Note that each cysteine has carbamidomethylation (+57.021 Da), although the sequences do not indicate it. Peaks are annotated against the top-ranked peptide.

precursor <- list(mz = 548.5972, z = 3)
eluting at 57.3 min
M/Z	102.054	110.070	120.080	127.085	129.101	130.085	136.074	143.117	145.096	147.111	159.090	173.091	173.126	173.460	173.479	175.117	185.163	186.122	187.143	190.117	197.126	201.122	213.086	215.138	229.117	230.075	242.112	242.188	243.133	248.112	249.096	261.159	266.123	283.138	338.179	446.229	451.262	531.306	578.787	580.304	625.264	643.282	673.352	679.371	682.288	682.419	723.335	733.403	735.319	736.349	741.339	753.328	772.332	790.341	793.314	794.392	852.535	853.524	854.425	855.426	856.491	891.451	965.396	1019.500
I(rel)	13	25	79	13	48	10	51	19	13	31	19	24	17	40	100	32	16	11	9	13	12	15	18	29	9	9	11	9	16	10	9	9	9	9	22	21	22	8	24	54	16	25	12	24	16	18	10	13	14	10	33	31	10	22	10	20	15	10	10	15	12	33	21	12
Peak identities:
y1 +R	175.117
y2 +Y	338.179
y3 +L	451.262
y4 +E	580.304
y5 +V	679.371
y6 +D	794.392
y7 +P	891.451
y7(2+)	446.229
y9 +GA	1019.500
y10(2+) +H	578.787
y12(2+) +WE	736.349
b2 +AT	173.091
b5 +WEH	625.264
b6 +G	682.288
b7 +A	753.328
b9 +PD	965.396
b7-H2O	735.319
a2	145.096
int HGA	266.123
imm(E)	102.054
imm(H)	110.070
imm(Y)	136.074
imm(W)	159.090
Likeliest peptide: ATWEHGAPDVELYR
Reliability: 99%
Close rivals: none close
Mods: none; Molecular formula: C74H106N20O23; Precursor mass error: -2.6 ppm; Share of listed intensity explained: 40%; Bond coverage: 11 of 13; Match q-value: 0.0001

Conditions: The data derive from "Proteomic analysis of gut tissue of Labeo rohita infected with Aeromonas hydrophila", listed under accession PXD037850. Derived from Labeo rohita. SDS lysis, FASP trypsin digestion, C18 tip cleanup; 1 ug peptides on Easy-nLC 1200 with Orbitrap Fusion, 120 min gradient, DDA, label-free quantification. Conditions of this sample: material: intestine tissue; treatment: vehicle (PBS injection); time: 48 hours post infection. Enzymatic digestion was performed using trypsin. The peptide ions were fragmented by HCD; the mass spectrometer was Orbitrap Fusion.